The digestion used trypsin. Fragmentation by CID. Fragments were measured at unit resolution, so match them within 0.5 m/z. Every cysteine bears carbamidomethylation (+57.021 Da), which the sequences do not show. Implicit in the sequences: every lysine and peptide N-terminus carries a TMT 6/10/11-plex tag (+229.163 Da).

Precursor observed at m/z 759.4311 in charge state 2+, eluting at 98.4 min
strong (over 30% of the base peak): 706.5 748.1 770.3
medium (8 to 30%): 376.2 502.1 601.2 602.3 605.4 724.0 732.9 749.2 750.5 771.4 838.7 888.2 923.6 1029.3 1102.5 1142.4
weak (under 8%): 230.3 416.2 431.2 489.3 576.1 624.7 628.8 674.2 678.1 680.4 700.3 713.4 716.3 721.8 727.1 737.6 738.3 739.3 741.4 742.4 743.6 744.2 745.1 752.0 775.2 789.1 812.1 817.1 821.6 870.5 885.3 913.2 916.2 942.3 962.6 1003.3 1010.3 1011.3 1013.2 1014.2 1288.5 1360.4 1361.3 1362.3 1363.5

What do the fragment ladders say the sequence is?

Precursor neutral mass is 1516.848 Da (m/z 759.4311, charge state 2+).

y series, C-terminal residue first, counted from water plus a proton (19.018):
y1 376.2: +357.2 = K(+229.16)
y2 489.3: +113.1 = L/I
y 770.3: +281.0 = an open gap
y 885.3: +115.0 = D
y 1102.5: +217.2 = a gap (could be C(+57.02) + G, in either order)
Difference between MH+ and the last y ion: 415.4 = W with the terminal +229.16

From the N-terminus, the b series, with one proton (1.007) as its origin:
b1 416.2: +415.2 = W with the terminal +229.16
b2 576.1: +159.9 = C(+57.02)
b4 748.1: +172.0 = a gap (could be A + T, or D + G, in either order)
b6 916.2: +168.1 = a gap (could be A + P, in either order)
b7 1029.3: +113.1 = L/I
b8 1142.4: +113.1 = L/I
MH+ minus water minus the last b ion: 357.4 = K(+229.16)

Joining the ladders at b 576.1 and y 885.3: 57.5 = G

From these steps alone: WCGD<gap 168.1>LLK. L is written for L/I.

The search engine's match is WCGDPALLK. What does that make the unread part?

PA accounts for the 168.1 gap (calc. 168.090).
The peptide's calculated mass is 1516.848 Da.

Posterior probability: 99%
Peak annotations:
- b4+, 748.1
- y5+, 770.3
- precursor-H2O++, 750.5
- a3+, 605.4
- y1+, 376.2
- b4+ 13C, 749.2
- y8+, 1102.5
- b8+, 1142.4
- b7+, 1029.3
- y5+ 13C, 771.4
- y2+, 489.3
- b1+, 416.2
- b2+, 576.1
- b6+, 916.2
- y6+, 885.3